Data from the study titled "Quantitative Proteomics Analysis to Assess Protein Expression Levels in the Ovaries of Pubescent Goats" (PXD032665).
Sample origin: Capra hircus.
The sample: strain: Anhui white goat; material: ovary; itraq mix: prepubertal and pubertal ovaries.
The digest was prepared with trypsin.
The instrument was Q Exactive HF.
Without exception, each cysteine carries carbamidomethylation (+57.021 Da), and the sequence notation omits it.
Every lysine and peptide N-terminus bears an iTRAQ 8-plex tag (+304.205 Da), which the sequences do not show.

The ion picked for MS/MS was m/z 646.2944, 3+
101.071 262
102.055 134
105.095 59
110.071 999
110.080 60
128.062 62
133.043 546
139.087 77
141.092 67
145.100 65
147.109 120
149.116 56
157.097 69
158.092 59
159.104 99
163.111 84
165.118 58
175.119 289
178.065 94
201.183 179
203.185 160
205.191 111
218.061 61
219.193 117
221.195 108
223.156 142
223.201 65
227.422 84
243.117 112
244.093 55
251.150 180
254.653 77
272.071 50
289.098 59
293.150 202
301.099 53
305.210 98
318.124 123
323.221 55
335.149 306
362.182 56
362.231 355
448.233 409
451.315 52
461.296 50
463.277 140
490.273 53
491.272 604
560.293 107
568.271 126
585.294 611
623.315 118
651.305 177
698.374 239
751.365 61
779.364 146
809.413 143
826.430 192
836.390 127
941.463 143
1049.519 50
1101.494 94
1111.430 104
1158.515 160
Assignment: GECQGCDQLHLCR (99%)
Molecular formula: C69[13C]7H125N26[15N]O26S3; Monoisotopic mass: 1935.8656 Da; Error: -2.2 ppm; Matched intensity: 74%; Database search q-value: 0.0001; Protein match: ZC3HAV1 like (ZC3HAV1L, A0A452ED74); Protein positions: 97-109; Taxon: Capra hircus; Precursor neutral mass: 1935.861 Da; Order taken from the database: none
Peak identities:
- Q immonium, 101.071
- E immonium, 102.055
- H immonium, 110.071
- C(cam) immonium, 133.043
- y1-NH3, 158.092
- y1, 175.119
- int. GC, 218.061
- int. LH-CO, 223.156
- int. DQ, 244.093
- int. LH, 251.150
- int. CQ, 289.098
- y4²⁺, 293.150
- tag ion, 305.210
- y2-NH3, 318.124
- y2, 335.149
- b1, 362.231
- y3, 448.233
- a2, 463.277
- b2, 491.272
- y4-NH3, 568.271
- y4, 585.294
- a3, 623.315
- b3, 651.305
- y5, 698.374
- b4, 779.364
- y6-NH3, 809.413
- y6, 826.430
- b5, 836.390
- y7, 941.463
- y8, 1101.494
- b7, 1111.430
- y9, 1158.515